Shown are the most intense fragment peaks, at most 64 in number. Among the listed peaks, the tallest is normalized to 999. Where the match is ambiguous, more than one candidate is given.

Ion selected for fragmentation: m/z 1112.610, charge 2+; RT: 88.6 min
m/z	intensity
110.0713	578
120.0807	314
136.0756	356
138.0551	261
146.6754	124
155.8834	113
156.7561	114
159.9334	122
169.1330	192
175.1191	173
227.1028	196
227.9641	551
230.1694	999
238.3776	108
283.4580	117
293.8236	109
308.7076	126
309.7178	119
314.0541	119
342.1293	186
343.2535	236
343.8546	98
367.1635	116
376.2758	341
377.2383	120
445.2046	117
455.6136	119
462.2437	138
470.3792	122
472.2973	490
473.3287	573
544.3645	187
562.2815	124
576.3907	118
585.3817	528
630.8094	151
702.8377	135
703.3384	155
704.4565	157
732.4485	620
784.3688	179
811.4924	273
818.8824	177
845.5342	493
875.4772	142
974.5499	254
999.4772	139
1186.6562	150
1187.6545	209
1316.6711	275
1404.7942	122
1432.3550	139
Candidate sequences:
  [TMT6plex]-LELFLPEDYPM[Oxidation]SAPK[TMT6plex]	probable
Modifications: a TMT 6/10/11-plex tag on the N-terminus, oxidation on M11 and a TMT 6/10/11-plex tag on K15
Molecular formula: C98[13C]8H164N18[15N]2O29S
Monoisotopic mass: 2223.1903 Da
Share of listed intensity explained: 52%
Protein match: Ubiquitin-conjugating enzyme E2 N (ben, P35128)
Organism: Drosophila melanogaster
Neutral mass: 2223.205 Da
Order not fixed by the main ion series: P6-D8, Y9-S12
Peak assignments: 120.08 [imm. F] | 136.08 [imm. Y] | 230.17 [tag ion] | 342.13 [internal-PED] | 343.25 [b1] | 376.28 [y1] | 472.30 [b2] | 473.33 [y2] | 544.36 [y3] | 585.38 [b3] | 704.46 [a4] | 732.45 [b4] | 811.49 [y6-CH4SO] | 845.53 [b5] | 974.55 [y7-CH4SO] | 1186.66 [b8] | 1187.65 [b8 isotope]

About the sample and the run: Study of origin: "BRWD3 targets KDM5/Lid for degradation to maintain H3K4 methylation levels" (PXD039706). Sample species: Drosophila melanogaster. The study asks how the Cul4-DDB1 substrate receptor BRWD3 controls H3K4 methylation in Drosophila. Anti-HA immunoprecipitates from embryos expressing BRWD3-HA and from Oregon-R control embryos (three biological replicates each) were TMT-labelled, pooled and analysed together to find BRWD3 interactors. Sample conditions: material: embryos; time: 18-24 h after egg laying; extract: anti-HA immunoprecipitation; mixed conditions: BRWD3-HA IP and Oregon-R control IP, 3 replicates each. The protease here was trypsin. Acquisition details: instrument Orbitrap Fusion, fragmentation HCD.